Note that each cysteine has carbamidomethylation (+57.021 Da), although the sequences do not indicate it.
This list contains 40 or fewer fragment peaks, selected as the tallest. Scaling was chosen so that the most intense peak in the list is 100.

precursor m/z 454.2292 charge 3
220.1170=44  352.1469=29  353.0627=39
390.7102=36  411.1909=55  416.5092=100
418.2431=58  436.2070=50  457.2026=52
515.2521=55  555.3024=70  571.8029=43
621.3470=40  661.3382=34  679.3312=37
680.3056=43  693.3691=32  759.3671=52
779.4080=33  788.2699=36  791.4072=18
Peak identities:
| m/z | ion |
|---|---|
| 418.2431 | y3 +DRK |
| 555.3024 | y4 +H |
| 515.2521 | y8^2 |
Rank 1: AFISYSHHDRK
Confidence in the match: 90%
Close rivals: nothing close
Molecular formula: C61H89N19O17
Calculated mass: 1359.6684 Da
Protein: Tetratricopeptide repeat family protein (CCNA_01479, A0A0H3C7F9)
Position in protein: 9-19
Measured neutral mass: 1359.666 Da

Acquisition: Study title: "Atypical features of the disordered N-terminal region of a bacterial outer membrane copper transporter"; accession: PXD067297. Taxonomy: Caulobacter vibrioides NA1000. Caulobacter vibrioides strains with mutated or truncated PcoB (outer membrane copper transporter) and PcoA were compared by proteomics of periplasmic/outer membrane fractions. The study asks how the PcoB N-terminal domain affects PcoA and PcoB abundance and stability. Experimental condition: strain: NA1000; medium: PYE. Digestion enzyme: trypsin. The mass spectrometer used for acquisition was timsTOF Pro.